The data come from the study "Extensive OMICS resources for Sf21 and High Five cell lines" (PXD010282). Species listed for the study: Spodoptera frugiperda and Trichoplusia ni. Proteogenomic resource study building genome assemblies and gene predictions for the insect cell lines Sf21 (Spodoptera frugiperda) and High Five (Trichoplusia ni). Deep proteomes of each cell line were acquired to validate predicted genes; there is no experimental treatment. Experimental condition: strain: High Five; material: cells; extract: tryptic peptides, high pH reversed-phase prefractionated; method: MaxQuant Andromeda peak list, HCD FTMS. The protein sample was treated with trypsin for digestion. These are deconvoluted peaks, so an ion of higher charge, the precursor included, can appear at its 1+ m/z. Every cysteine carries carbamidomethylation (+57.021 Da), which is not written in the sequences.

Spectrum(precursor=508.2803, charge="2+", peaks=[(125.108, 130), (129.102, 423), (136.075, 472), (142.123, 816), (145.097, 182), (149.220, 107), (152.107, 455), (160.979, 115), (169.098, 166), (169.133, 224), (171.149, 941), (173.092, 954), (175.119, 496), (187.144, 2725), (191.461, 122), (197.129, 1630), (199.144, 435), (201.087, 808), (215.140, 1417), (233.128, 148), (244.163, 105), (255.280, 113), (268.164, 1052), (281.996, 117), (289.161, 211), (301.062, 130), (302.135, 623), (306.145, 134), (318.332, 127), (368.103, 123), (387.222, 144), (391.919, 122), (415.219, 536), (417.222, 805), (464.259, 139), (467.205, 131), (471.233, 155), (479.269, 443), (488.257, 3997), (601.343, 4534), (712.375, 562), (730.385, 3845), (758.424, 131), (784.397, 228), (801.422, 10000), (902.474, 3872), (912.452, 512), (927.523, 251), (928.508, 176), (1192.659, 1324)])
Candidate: LTAELAQNR, probability 0.99
Chemical formula: C42H74N14O15
Monoisotopic mass: 1014.5458 Da
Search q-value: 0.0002
Measured neutral mass: 1014.546 Da
Stretches of unproven order: none
Annotation: 801.422 [y7]; 601.343 [y5]; 488.257 [y4]; 902.474 [y8]; 730.385 [y6]; 187.144 [a2]; 197.129 [b2-18]; 215.140 [b2]; 268.164 [b3-18]; 173.092 [internal TA]; 201.087 [internal AE]; 417.222 [y3]; 302.135 [internal TAE]; 712.375 [y6-18]; 415.219 [b4]; 175.119 [y1]; 784.397 [y7-17]; 289.161 [y2]; 145.097 [internal TA-28]; 471.233 [y4-17]; 387.222 [a4]